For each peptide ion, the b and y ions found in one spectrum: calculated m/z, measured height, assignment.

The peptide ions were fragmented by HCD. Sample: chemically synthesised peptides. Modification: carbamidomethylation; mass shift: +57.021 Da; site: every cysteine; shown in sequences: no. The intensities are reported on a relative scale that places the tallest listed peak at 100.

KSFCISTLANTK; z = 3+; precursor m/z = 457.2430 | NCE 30
147.113 : 70 <y1>
216.134 : 6 <b2>
248.160 : 23 <y2>
362.203 : 23 <y3>
363.203 : 17 <b3>
433.241 : 100 <y4>
523.233 : 89 <b4>
546.325 : 60 <y5>
636.317 : 36 <b5>
647.372 : 69 <y6>
734.404 : 43 <y7>
824.397 : 6 <b7>

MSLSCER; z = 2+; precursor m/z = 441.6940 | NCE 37
175.119 : 48 <y1>
219.080 : 15 <b2>
304.162 : 9 <y2>
464.192 : 17 <y3>
551.224 : 82 <y4>
664.308 : 52 <y5>
751.340 : 100 <y6>

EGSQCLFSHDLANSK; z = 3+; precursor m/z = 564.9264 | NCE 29
147.113 : 16 <y1>
187.071 : 7 <b2>
234.145 : 12 <y2>
348.188 : 10 <y3>
392.701 : 31 <y7^2>
419.225 : 14 <y4>
436.217 : 48 <y8^2>
509.751 : 94 <y9^2>
532.309 : 15 <y5>
566.293 : 62 <y10^2>
646.309 : 100 <y11^2>
710.338 : 7 <y12^2>
753.854 : 12 <y13^2>
782.365 : 14 <y14^2>
784.395 : 15 <y7>
871.427 : 23 <y8>
1018.495 : 16 <y9>

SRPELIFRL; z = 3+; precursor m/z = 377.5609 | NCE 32
132.102 : 3 <y1>
244.140 : 22 <b2>
288.203 : 6 <y2>
341.193 : 3 <b3>
435.271 : 100 <y3>
470.236 : 88 <b4>
548.355 : 42 <y4>
583.320 : 38 <b5>
661.440 : 4 <y5>

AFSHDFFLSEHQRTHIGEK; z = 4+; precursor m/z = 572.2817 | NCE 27
147.113 : 6 <y1>
219.113 : 10 <b2>
306.145 : 1 <b3>
333.177 : 5 <y3>
369.200 : 8 <y9^3>
412.214 : 2 <y10^3>
441.225 : 14 <y11^3>
446.261 : 5 <y4>
478.920 : 8 <y12^3>
483.229 : 1 <b8^2>
484.767 : 8 <y8^2>
527.943 : 2 <y13^3>
553.297 : 21 <y9^2>
558.231 : 2 <b5>
576.965 : 1 <y14^3>
615.308 : 9 <y15^3>
617.818 : 10 <y10^2>
660.994 : 21 <y16^3>
661.334 : 100 <y11^2>
690.005 : 85 <y17^3>
705.299 : 14 <b6>
714.005 : 16 <b18^3>
717.876 : 36 <y12^2>
739.027 : 20 <y18^3>
791.410 : 11 <y13^2>
852.367 : 23 <b7>
864.944 : 5 <y14^2>
922.458 : 17 <y15^2>

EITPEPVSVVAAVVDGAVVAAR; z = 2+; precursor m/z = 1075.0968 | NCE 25
175.119 : 10 <y1>
246.156 : 12 <y2>
317.193 : 23 <y3>
344.182 : 9 <b3>
416.262 : 23 <y4>
441.234 : 11 <b4>
515.330 : 13 <y5>
586.367 : 4 <y6>
643.389 : 33 <y7>
741.936 : 5 <y16^2>
758.416 : 31 <y8>
854.983 : 100 <y18^2>
857.484 : 59 <y9>
952.499 : 22 <b9>
956.552 : 38 <y10>
1027.589 : 42 <y11>
1051.567 : 17 <b10>
1098.627 : 59 <y12>
1122.604 : 9 <b11>
1193.641 : 11 <b12>
1197.695 : 56 <y13>
1292.710 : 11 <b13>
1296.763 : 10 <y14>
1383.795 : 5 <y15>
1391.778 : 6 <b14>
1482.864 : 27 <y16>
1708.959 : 35 <y18>